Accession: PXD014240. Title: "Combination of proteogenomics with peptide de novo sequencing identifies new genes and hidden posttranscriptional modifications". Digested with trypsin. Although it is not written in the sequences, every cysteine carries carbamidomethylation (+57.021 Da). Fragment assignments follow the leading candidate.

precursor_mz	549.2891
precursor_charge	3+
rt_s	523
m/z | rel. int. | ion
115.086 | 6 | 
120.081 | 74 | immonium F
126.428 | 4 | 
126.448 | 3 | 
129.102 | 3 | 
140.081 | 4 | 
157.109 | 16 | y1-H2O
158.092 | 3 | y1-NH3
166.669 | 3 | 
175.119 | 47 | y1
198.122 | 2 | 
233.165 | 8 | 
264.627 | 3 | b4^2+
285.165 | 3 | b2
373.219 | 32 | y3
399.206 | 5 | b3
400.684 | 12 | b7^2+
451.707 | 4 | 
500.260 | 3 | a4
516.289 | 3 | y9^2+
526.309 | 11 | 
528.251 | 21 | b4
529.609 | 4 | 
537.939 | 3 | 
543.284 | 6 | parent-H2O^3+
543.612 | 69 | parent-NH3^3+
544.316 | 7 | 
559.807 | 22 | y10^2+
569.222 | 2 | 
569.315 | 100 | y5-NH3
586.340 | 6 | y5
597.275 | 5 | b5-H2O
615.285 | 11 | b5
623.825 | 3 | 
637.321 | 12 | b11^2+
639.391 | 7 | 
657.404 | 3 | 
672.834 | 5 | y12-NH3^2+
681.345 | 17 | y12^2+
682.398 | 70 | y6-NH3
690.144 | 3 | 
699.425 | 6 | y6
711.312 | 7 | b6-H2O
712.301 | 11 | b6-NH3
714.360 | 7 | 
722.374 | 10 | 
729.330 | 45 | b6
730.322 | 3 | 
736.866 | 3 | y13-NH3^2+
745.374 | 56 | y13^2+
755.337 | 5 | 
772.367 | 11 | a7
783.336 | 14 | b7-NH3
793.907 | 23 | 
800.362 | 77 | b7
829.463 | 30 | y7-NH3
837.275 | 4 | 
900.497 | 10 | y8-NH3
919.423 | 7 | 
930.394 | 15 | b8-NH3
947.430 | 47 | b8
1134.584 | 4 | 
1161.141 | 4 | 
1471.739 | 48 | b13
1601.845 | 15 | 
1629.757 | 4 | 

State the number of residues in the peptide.
The peptide has 14 residues.

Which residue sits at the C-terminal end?
Arginine, i.e. R.

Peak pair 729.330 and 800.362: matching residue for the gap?
The separation is 71.032, consistent with alanine (A) at residue mass 71.037.

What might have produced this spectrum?
RQNESNAFIGRPTR, probability 0.99

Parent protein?
CUE domain-containing protein (SMACR_06723, A0A8S8ZTC6), residues 261 to 274.

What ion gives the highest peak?
Peak m/z 569.315 -> y5-NH3: the last 5 residues (GRPTR), charge 1+ after loss of ammonia.